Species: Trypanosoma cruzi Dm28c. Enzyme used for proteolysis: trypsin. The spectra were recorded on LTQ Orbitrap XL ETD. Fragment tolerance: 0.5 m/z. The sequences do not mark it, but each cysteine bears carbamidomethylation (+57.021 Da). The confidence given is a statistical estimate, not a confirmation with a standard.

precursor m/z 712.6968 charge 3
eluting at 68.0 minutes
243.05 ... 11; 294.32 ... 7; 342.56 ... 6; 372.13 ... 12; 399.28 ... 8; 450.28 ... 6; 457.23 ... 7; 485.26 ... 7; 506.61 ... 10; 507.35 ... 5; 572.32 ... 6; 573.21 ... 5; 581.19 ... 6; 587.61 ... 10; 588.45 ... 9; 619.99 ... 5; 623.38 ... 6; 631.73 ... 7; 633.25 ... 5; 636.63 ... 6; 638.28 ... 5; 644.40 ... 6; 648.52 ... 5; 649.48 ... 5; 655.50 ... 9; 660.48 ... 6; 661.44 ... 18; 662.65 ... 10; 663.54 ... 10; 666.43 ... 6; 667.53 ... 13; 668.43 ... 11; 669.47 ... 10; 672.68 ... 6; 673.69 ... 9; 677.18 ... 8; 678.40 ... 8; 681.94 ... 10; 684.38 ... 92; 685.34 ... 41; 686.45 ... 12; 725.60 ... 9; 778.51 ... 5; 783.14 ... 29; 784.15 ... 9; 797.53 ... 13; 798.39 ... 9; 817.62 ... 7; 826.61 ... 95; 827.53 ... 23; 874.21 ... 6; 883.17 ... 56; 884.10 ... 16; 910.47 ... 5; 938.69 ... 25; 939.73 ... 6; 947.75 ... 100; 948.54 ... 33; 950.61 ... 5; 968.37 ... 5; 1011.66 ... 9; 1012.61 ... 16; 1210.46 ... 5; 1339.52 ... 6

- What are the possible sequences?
  LEELSDQFYTLIPHAFGR (0.99)

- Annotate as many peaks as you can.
  243.05 [b2], 294.32 [y5^2+], 372.13 [b3], 399.28 [y7^2+], 450.28 [y4], 485.26 [b4], 506.61 [y9^2+], 572.32 [b5], 587.61 [y5 or y10^2+], 661.44 [y11^2+ or b11-18^2+], 666.43 [y6-18], 684.38 [y6], 685.34 [y6 M+1], 725.60 [y12^2+], 783.14 [y13^2+], 797.53 [y7], 817.62 [y14-18^2+], 826.61 [y14^2+], 883.17 [y15^2+], 910.47 [y8], 938.69 [y16-18^2+], 947.75 [y16^2+], 1011.66 [y9], 1339.52 [b11]

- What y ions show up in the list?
  y4, y5, y6, y7, y8, y9, y12, y13, y14, y15 and y16.

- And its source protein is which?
  Poly [ADP-ribose] polymerase (TCDM_07478, V5BIU4), residues 299 to 316.

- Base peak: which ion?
  The identity of the m/z 947.75 peak is y16^2+: the last 16 residues (ELSDQFYTLIPHAFGR), charge 2+.

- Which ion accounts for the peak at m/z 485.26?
  The peak at m/z 485.26 comes from b4, that is, the first 4 residues (LEEL), charge 1+.